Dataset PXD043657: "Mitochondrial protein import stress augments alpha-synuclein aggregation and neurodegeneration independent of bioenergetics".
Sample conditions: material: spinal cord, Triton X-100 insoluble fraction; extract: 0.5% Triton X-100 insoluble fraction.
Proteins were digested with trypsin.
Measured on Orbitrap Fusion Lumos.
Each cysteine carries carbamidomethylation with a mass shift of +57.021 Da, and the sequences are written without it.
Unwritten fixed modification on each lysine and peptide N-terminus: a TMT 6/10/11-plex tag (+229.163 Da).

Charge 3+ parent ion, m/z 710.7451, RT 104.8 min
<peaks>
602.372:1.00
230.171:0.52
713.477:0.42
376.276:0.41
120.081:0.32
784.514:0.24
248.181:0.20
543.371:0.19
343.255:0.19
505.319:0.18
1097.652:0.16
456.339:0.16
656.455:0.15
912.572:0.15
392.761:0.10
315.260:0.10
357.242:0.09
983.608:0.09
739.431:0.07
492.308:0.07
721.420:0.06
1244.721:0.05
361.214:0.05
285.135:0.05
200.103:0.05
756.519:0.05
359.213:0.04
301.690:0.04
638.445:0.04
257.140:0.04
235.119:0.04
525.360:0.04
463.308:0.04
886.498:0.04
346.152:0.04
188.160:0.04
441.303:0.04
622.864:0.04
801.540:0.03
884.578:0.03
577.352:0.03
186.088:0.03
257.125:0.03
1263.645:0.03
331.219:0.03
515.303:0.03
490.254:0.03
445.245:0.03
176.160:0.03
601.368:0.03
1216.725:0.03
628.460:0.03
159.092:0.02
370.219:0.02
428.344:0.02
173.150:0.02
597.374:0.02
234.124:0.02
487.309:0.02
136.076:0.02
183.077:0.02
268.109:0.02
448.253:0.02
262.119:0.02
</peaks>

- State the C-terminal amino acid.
  That is lysine (K).

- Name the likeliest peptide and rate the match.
  LLSLGAQANFFHPEK (99%)

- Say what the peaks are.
  120.08	F immonium
186.09	int(AN)
200.10	int(AQ)
230.17	intact tag
234.12	int(NF-CO)
235.12	int(HP)
257.13	int(GAQ)
257.14	int(FH-CO)
262.12	int(NF)
285.14	int(FH)
301.69	y3++
315.26	a1
343.26	b1
361.21	y4-H2O++
370.22	y4++
376.28	y1
428.34	a2
456.34	b2
487.31	y2-H2O
505.32	y2
525.36	b3-H2O
543.37	b3
602.37	y3
628.46	a4
638.45	b4-H2O
656.46	b4
713.48	b5
721.42	y4-H2O
739.43	y4
756.52	a6
784.51	b6
884.58	a7
886.50	y5
912.57	b7
983.61	b8
1097.65	b9
1216.73	a10
1244.72	b10

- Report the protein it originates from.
  ARF GTPase-activating protein GIT1 (Git1, Q68FF6), residues 152 to 166 (other genes whose proteins hold it: 1).

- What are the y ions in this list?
  y1, y2, y3, y4 and y5.